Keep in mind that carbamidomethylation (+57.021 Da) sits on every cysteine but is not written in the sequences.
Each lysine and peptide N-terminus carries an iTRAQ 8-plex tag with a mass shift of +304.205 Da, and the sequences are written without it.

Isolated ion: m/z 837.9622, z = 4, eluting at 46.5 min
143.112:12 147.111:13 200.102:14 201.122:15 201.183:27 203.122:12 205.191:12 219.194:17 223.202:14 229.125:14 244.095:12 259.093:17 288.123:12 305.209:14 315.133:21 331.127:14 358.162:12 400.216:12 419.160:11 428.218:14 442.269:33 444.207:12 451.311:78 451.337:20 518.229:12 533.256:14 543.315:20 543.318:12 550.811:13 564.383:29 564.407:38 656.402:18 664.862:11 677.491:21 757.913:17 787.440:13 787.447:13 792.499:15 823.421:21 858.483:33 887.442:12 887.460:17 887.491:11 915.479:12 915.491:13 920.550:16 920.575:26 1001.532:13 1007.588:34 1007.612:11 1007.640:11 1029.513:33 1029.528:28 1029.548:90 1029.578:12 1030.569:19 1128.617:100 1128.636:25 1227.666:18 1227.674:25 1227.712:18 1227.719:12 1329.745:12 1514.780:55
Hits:
- HTIMAGNVVTGEMVEELILSGADIIK 99%
Modified residues: only the fixed ones
Chemical formula: C133[13C]14H250N36[15N]2O45S2
Monoisotopic mass: 3347.8294 Da
Error: -2.9 ppm
Intensity explained: 52%
Bond coverage: 18 of 25
Observed mass: 3347.820 Da
Order not fixed by the main ion series: G11-E12, V14-L19, G21-A22
Peak assignments:
m/z 451.311: y1 +K
m/z 564.407: y2 +I
m/z 677.491: y3 +I
m/z 792.499: y4 +D
m/z 920.575: y6 +GA
m/z 1007.612: y7 +S
m/z 442.269: b1 +H
m/z 543.318: b2 +T
m/z 656.402: b3 +I
m/z 787.447: b4 +M
m/z 858.483: b5 +A
m/z 915.491: b6 +G
m/z 1029.548: b7 +N
m/z 1128.617: b8 +V
m/z 1227.674: b9 +V
m/z 664.862: b10++ +T
m/z 1514.780: b12 +GE
m/z 757.913: b12++
m/z 823.421: b13++ +M
m/z 201.122: VT internal
m/z 259.093: EE internal
m/z 331.127: SGAD internal
m/z 358.162: VEE internal
m/z 419.160: TGEM internal

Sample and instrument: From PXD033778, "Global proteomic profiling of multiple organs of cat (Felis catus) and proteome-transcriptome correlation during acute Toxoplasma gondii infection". Biological source: Felis catus. The sample: time: 7 days post-infection. Protease used: trypsin. The mass spectrometer used for acquisition was TripleTOF 5600.